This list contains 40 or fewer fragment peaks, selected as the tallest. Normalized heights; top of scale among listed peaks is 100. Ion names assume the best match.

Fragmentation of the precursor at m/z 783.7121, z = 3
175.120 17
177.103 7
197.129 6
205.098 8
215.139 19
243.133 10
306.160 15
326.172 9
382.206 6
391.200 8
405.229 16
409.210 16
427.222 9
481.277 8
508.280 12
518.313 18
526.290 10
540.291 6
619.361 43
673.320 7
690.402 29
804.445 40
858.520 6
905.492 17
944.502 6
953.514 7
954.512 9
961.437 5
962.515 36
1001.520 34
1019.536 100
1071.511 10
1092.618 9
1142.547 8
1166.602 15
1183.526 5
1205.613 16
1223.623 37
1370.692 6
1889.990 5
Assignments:
  175.12 y1 +R
  306.16 y2 +M
  405.23 y3 +V
  518.31 y4 +L
  619.36 y5 +T
  690.40 y6 +A
  804.45 y7 +N
  905.49 y8 +T
  962.52 y9 +G
  1019.54 y10 +G
  1166.60 y11 +F
  1223.62 y12 +G
  1370.69 y13 +F
  243.13 b2 +EL
  1183.53 b11
  944.50 y9-H2O
  1001.52 y10-H2O
  1205.61 y12-H2O
  326.17 b3-H2O
  427.22 b4-H2O
  526.29 b5-H2O
  673.32 b6-H2O
  961.44 b9-H2O
  215.14 a2
  177.10 int(FG-CO)
  205.10 int(FG)
Plausible peptides:
1) ELTTVM(+15.99)SNSFGFGGTNATLVMR (prob. 0.99)
Molecular formula: C100H161N27O34S2; Calculated mass: 2348.1141 Da; Matched intensity: 82%; Order not shown by the fragments: E1-L2, T3-S9

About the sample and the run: The sample under study is from Enterobacter cloacae. The sample: strain: ATCC 23355; material: cell lysate; extract: streptavidin enrichment of click-labelled proteins. Digestion was done with trypsin. Data acquired on Q Exactive Plus. Charge deconvolution was applied to those fragments whose charge was readable.